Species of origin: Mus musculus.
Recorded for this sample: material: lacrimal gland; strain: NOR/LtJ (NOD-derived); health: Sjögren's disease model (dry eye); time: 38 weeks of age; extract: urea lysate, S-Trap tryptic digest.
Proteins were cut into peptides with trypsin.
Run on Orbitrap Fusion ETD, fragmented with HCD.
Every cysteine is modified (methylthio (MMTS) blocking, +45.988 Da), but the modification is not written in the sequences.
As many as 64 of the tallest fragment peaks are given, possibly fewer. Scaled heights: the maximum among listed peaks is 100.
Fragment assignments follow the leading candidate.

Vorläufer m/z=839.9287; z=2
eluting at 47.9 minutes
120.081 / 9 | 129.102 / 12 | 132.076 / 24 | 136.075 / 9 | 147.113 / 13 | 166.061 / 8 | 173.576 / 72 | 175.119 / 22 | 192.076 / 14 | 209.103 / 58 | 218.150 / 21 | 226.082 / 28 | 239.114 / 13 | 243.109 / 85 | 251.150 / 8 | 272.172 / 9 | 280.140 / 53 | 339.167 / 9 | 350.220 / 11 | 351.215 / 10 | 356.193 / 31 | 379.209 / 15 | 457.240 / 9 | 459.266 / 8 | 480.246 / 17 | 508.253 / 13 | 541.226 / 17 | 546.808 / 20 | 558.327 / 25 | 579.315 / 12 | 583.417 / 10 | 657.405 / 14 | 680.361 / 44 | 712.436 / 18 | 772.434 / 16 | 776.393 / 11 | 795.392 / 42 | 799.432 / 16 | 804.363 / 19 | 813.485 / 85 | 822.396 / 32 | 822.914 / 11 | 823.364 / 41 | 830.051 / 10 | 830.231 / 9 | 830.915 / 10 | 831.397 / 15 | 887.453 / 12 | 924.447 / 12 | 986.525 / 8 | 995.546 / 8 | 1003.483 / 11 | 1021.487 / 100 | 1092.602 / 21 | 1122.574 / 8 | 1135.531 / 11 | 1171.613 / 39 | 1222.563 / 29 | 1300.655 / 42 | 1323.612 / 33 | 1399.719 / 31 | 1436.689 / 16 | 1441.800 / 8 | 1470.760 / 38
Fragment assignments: 175.119 -> y(1), 209.103 -> b(2), 280.140 -> b(3), 351.215 -> a(4), 379.209 -> b(4), 459.266 -> y(4), 508.253 -> b(5), 558.327 -> y(5), 657.405 -> y(6), 772.434 -> y(7), 795.392 -> y(15)-H2O(2+), 830.915 -> precursor-H2O(2+), 887.453 -> y(8), 986.525 -> y(9), 1171.613 -> y(11), 1300.655 -> y(12), 1399.719 -> y(13), 1470.760 -> y(14)
ID: AHAVEGQVDDVVGNLR, probability 0.99
Mods: none
Error: -0.4 ppm
Matched intensity: 31%
Cleavages seen: 11 of 15
From protein: Laminin subunit beta-3 (Lamb3, Q61087)
Organism: Mus musculus
Precursor neutral mass: 1677.843 Da
Residues whose order the peaks leave open: A1-H2, G6-Q7, G13-L15